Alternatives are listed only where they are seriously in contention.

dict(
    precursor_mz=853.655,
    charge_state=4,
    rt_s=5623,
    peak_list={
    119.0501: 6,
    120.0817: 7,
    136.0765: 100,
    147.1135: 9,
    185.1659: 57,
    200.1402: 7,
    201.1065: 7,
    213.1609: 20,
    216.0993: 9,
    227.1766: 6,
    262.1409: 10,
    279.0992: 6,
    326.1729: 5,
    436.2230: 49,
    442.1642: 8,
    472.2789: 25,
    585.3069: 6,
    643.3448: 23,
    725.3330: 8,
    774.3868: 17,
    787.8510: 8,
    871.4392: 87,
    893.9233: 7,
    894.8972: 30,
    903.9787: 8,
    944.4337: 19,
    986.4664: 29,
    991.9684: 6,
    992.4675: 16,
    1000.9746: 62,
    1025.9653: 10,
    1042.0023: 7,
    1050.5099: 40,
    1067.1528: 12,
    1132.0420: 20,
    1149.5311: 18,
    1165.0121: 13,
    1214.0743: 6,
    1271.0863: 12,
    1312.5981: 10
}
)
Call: VITNFN[Deamidated]SAHDTDRNLSVDVYYDPMGNPLDK
Reliability: very weak
Next best: VITN[Deamidated]FNSAHDTDRNLSVDVYYDPMGNPLDK, very weak; VITNFNSAHDTDRN[Deamidated]LSVDVYYDPMGNPLDK, very weak
The peaks do not settle the modification site.
From protein: Protein-glutamine gamma-glutamyltransferase E (TGM3, Q08188) | Residues: 293-322 | Taxon: Homo sapiens | Neutral mass: 3410.591 Da
Fragment assignments, assuming the first: imm. F (120.0817) | imm. Y (136.0765) | y1 (147.1135) | a2 (185.1659) | b2 (213.1609) | internal-TN (216.0993) | y2 (262.1409) | internal-YD (279.0992) | internal-PLD (326.1729) | y8++ (436.2230) | internal-YYD (442.1642) | y4 (472.2789) | y6 (643.3448) | y7 (774.3868) | y8 (871.4392) | b16++ (893.9233) | y9 (986.4664) | b18-H2O++ (991.9684) | b18-NH3++ (992.4675) | b18++ (1000.9746) | b19-NH3++ (1042.0023) | b19++ (1050.5099) | y28+++ (1067.1528) | b20++ (1132.0420) | y10 (1149.5311) | y21++ (1214.0743) | b22++ (1271.0863) | y11 (1312.5981)

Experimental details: This sample is of Homo sapiens origin. Sample details: material: saliva; clinical group: healthy. The peptides result from digestion with trypsin. Peptide fragmentation: HCD.